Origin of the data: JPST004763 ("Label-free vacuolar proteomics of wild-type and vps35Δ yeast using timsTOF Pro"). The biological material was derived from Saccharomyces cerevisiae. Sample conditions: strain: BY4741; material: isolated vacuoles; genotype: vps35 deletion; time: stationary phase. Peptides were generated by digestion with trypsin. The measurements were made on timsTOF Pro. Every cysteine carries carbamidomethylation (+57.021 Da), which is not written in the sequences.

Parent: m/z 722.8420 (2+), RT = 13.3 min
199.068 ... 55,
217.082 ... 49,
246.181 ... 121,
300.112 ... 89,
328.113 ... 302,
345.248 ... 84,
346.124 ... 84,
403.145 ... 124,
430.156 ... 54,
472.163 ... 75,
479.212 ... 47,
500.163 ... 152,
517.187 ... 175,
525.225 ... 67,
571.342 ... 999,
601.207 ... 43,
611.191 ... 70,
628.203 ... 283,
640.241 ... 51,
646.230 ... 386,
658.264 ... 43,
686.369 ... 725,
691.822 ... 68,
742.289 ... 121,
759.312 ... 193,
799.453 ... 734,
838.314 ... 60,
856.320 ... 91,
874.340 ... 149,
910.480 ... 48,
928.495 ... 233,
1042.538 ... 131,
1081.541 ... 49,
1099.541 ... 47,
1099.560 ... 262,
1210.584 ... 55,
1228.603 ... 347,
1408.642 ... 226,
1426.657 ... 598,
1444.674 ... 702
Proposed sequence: DTEGNELDPEVVK
Probability correct: 0.99
Other contenders: none close
Mods: none
Formula: C60H97N15O26
Calculated monoisotopic mass: 1443.6729 Da
Mass error: -2.4 ppm
Share of listed intensity explained: 77%
Bond coverage: 9 of 12
Protein: Dolichyl-phosphate-mannose--protein mannosyltransferase 1 (PMT1, P33775)
Residues: 785-797
Fragment matches:
571.342 → y5
799.453 → y7
686.369 → y6
1444.674 → precursor
646.230 → b6
1228.603 → y11
328.113 → b3-18
1099.560 → y10
928.495 → y8
759.312 → b7
517.187 → b5
500.163 → b5-17
874.340 → b8
1042.538 → y9
403.145 → b4
742.289 → b7-17
246.181 → y2
346.124 → b3
345.248 → y3
199.068 → b2-18
1210.584 → y11-18
430.156 → internal EGNE
1081.541 → y10-18
217.082 → b2
910.480 → y8-18